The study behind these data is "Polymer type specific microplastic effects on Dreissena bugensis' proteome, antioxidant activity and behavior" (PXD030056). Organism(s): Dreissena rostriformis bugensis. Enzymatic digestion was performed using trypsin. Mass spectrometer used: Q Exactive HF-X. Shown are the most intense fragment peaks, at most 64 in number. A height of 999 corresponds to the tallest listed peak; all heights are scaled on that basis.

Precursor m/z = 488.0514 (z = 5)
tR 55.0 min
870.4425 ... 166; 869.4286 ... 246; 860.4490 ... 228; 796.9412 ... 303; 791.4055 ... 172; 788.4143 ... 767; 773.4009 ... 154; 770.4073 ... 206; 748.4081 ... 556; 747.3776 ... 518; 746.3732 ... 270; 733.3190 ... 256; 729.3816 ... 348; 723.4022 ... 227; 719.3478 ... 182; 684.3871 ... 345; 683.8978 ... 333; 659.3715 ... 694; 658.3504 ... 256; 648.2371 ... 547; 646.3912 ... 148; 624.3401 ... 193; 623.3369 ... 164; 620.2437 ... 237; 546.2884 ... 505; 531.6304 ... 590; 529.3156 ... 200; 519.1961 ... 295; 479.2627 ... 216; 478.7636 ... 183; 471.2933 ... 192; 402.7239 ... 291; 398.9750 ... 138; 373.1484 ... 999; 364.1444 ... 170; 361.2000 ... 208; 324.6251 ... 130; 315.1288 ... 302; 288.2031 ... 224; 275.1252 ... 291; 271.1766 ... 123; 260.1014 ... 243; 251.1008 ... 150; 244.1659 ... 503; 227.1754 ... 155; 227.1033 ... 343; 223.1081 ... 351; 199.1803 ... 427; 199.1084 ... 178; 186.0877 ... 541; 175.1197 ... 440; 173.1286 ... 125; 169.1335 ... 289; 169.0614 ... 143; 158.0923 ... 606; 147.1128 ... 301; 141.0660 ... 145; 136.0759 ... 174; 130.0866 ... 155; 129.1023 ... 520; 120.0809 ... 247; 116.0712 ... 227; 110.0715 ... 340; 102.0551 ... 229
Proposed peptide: HHEDEPVPEIRPISAAEERPK (secure)
Calculated monoisotopic mass: 2435.2193 Da | Error: +0.5 ppm | Bond coverage: 10 of 20 | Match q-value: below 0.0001 | Protein match: Sorting nexin-2 (DPMN_100729, A0A9D4LGF3)
Labelled peaks:
m/z 102.0551: Imm-E
m/z 110.0715: Imm-H
m/z 129.1023: y1-H2O
m/z 130.0866: y1-NH3
m/z 147.1128: y1
m/z 244.1659: y2
m/z 260.1014: b4++
m/z 275.1252: b2
m/z 324.6251: b5++
m/z 364.1444: b6-H2O++
m/z 373.1484: b6++
m/z 519.1961: b4
m/z 531.6304: y14+++
m/z 620.2437: a5
m/z 648.2371: b5
m/z 658.3504: y5
m/z 683.8978: y12++
m/z 748.4081: y13++
m/z 796.9412: y14++